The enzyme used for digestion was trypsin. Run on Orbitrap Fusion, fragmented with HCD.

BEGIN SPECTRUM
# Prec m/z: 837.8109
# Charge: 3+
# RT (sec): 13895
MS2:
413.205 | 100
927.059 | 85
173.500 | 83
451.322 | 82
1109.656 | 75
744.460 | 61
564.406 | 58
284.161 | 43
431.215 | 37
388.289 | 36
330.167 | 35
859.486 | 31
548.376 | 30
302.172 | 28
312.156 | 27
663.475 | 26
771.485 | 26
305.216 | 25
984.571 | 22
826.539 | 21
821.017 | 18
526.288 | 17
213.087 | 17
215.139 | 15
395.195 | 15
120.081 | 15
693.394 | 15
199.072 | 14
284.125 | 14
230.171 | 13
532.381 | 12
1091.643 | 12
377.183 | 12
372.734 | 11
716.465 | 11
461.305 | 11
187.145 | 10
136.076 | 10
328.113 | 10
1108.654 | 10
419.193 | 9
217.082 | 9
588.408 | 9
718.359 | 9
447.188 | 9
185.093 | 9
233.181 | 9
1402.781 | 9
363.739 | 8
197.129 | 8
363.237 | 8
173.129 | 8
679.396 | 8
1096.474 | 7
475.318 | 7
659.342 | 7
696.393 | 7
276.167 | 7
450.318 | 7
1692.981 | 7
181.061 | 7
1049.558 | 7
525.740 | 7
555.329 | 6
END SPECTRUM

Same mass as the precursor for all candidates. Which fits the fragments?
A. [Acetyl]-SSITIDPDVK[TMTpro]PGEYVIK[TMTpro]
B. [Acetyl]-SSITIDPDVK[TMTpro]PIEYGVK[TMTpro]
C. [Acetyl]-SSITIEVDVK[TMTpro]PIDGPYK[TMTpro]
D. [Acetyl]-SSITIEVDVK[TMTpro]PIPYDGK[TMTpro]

Selected: A, [Acetyl]-SSITIDPDVK[TMTpro]PGEYVIK[TMTpro].

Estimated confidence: high
Explained peaks: 451.322 (y1) | 564.406 (y2) | 663.475 (y3) | 826.539 (y4) | 1109.656 (y7) | 555.329 (y7(2+)) | 771.485 (y8(2+)) | 821.017 (y9(2+)) | 927.059 (y11(2+)) | 984.571 (y12(2+)) | 1091.643 (y14(2+)) | 217.082 (b2) | 330.167 (b3) | 431.215 (b4) | 1402.781 (b10) | 199.072 (b2-H2O) | 312.156 (b3-H2O) | 413.205 (b4-H2O) | 526.288 (b5-H2O) | 302.172 (a3) | 185.093 (internal DP-CO) | 187.145 (internal IT-CO) | 197.129 (internal IT-H2O) | 213.087 (internal DP) | 215.139 (internal IT) | 284.125 (internal PGE) | 328.113 (internal DPD) | 447.188 (internal PGEY) | 532.381 (internal VK[TMTpro]) | 659.342 (internal PGEYVI) | 744.460 (internal PDVK[TMTpro]) | 136.076 (imm. Y) | 305.216 (intact tag)